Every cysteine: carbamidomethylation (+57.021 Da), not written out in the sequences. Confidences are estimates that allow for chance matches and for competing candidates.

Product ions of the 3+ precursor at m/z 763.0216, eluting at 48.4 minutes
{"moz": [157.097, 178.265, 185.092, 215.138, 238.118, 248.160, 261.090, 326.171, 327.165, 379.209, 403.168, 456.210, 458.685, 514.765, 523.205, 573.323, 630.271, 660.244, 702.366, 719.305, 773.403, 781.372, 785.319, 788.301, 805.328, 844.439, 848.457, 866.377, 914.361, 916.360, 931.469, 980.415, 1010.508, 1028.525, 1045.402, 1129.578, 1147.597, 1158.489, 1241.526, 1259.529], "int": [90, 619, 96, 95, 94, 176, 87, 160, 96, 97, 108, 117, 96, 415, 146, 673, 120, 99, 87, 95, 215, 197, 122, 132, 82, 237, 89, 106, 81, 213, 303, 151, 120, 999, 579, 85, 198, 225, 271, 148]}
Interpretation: MEFHDQQELTPSAAEPLDTK, probability 99%
Chemical formula: C98H151N25O36S
Bond coverage: 13 of 19
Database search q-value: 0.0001
From protein: Microtubule-associated protein (MAP2, A0A8I5R684)
Neutral mass: 2286.043 Da
Peak labels: 157.097 internal PS-CO, 185.092 internal PS, 215.138 internal LT, 248.160 y(2)+, 261.090 b(2)+, 326.171 internal PLD, 327.165 internal PSAA, 456.210 internal PSAAE, 458.685 b(7)++, 514.765 y(10)++, 523.205 b(8)++, 573.323 y(5)+, 630.271 b(10)++, 660.244 b(5)+, 702.366 y(6)+, 773.403 y(7)+, 788.301 b(6)+, 844.439 y(8)+, 916.360 b(7)+, 931.469 y(9)+, 1010.508 y(10)-H2O+, 1028.525 y(10)+, 1045.402 b(8)+, 1129.578 y(11)+, 1158.489 b(9)+, 1241.526 b(10)-H2O+, 1259.529 b(10)+

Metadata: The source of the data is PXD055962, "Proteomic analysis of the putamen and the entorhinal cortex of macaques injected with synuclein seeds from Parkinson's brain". The sample: organism: Papio (baboon). Protein cleavage by trypsin. Fragmentation was carried out by HCD, with Orbitrap Fusion Lumos as the instrument.